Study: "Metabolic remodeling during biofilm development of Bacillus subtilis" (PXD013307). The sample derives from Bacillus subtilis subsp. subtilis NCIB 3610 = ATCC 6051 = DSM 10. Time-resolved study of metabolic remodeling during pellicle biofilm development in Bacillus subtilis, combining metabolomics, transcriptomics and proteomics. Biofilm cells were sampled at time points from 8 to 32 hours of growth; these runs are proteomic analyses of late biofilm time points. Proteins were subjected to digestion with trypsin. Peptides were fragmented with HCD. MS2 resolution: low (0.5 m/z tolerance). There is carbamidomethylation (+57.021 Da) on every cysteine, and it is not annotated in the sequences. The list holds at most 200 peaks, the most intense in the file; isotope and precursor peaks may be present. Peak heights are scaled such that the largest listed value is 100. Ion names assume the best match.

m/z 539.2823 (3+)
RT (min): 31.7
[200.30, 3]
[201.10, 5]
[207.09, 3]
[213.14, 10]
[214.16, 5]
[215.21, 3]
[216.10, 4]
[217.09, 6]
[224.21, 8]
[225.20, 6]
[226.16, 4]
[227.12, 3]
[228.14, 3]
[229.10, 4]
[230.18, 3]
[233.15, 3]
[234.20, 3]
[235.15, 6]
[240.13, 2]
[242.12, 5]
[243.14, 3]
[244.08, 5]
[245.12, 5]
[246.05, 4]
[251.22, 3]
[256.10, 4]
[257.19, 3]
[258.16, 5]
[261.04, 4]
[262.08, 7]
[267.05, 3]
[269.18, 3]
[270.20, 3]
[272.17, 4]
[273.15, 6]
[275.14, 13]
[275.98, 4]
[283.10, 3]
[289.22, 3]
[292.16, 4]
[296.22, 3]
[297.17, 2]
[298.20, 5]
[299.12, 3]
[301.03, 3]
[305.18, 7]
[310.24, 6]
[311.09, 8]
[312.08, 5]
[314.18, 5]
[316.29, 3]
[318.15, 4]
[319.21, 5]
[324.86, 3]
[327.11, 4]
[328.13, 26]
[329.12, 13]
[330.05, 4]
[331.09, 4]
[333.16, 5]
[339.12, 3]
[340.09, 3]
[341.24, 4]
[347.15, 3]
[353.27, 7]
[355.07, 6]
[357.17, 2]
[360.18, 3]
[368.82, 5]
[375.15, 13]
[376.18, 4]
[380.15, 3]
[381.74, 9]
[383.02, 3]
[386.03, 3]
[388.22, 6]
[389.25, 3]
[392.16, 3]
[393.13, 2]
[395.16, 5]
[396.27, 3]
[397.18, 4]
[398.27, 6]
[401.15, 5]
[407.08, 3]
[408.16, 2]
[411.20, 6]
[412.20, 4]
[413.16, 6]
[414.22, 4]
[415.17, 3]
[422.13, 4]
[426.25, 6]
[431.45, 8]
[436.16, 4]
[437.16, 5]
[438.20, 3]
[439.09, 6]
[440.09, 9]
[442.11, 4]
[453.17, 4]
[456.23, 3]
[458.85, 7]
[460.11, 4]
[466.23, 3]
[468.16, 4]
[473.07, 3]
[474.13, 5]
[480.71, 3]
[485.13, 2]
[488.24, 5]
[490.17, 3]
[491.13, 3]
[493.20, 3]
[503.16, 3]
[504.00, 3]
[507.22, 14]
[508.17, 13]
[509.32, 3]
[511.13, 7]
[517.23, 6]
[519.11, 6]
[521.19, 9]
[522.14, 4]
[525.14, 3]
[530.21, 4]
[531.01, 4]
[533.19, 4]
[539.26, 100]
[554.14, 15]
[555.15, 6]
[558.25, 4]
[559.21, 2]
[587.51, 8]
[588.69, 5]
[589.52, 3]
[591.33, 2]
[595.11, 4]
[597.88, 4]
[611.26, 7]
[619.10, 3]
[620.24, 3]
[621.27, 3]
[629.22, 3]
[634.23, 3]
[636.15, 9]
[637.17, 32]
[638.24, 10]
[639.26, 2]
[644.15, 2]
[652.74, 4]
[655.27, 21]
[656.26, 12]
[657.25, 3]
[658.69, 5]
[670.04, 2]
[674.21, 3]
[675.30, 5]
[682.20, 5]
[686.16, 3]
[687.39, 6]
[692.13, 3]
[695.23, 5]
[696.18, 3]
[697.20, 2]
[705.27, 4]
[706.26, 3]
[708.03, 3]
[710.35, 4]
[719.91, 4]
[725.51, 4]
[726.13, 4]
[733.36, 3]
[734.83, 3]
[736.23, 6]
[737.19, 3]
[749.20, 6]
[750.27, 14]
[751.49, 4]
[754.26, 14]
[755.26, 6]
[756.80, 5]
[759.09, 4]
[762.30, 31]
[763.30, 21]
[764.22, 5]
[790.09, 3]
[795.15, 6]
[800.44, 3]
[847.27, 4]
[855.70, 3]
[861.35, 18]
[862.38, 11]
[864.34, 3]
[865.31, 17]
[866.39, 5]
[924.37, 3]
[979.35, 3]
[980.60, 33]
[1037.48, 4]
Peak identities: 275.14 is y2, 388.22 is y3, 517.23 is y4, 705.27 is y6, 762.30 is y7, 381.74 is y7^2, 861.35 is y8, 480.71 is y9^2, 440.09 is b4, 862.38 is y8 isotope
Assignment: [-17.0265]-QLSQDTVVGGMEIKK (firm, 99%)
Modifications: cyclisation to pyroglutamate on the N-terminus
Calculated mass: 1614.8287 Da
Precursor mass error: -2.2 ppm
Intensity explained: 9%
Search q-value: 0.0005
From protein: Pulcherriminic acid synthase (cypX, O34926)
Organism: Bacillus subtilis